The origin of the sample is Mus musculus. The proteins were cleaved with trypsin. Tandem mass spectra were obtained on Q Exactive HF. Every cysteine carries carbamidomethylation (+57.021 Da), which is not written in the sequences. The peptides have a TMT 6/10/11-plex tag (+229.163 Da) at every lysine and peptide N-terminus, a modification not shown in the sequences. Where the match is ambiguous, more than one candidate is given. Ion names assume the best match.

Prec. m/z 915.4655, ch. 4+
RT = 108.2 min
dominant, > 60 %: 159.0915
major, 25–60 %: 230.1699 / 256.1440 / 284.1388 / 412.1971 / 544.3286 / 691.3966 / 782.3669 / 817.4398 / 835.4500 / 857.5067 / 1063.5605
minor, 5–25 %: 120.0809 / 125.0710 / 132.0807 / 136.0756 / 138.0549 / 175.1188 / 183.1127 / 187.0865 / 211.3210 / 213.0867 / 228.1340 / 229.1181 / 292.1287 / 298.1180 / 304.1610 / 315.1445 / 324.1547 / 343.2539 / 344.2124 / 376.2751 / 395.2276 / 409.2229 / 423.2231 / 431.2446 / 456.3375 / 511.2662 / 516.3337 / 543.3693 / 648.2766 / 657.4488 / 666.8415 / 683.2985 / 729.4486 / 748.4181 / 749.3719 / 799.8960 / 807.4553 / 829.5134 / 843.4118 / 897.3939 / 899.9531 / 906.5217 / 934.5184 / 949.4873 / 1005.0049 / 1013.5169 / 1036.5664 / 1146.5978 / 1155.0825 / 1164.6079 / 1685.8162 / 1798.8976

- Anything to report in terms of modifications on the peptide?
  Negative.

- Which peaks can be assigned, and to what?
  175.1188 is y1 | 304.1610 is y2 | 683.2985 is y5 | 782.3669 is y6 | 897.3939 is y7 | 749.3719 is y11 2+ | 799.8960 is y12 2+ | 1685.8162 is y13 | 843.4118 is y13 2+ | 1798.8976 is y14 | 899.9531 is y14 2+ | 949.4873 is y15 2+ | 1013.5169 is y16 2+ | 1155.0825 is y18 2+ | 344.2124 is b1 | 431.2446 is b2 | 544.3286 is b3 | 691.3966 is b4 | 748.4181 is b5 | 835.4500 is b6 | 934.5184 is b7 | 1063.5605 is b8 | 1164.6079 is b9 | 1005.0049 is y16-NH3 2+ | 817.4398 is b6-H2O | 1146.5978 is b9-H2O | 516.3337 is a3 | 807.4553 is a6 | 906.5217 is a7 | 228.1340 is int(QV) | 229.1181 is int(VE) | 256.1440 is int(WP-CO) | 284.1388 is int(WP) | 292.1287 is int(FGS) | 315.1445 is int(WQ) | 412.1971 is int(PWQ) | 511.2662 is int(PWQV) | 120.0809 is imm. F | 136.0756 is imm. Y | 159.0915 is imm. W | 230.1699 is whole tag

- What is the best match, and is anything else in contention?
  NSLFGSVETWPWQVLSTGGKEDVSYEER
P(correct): 99%

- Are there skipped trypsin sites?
  The peptide has 1, after K20.

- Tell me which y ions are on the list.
  y1, y2, y5, y6, y7, y11, y12, y13, y14, y15, y16 and y18.

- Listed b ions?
  b1, b2, b3, b4, b5, b6, b7, b8 and b9.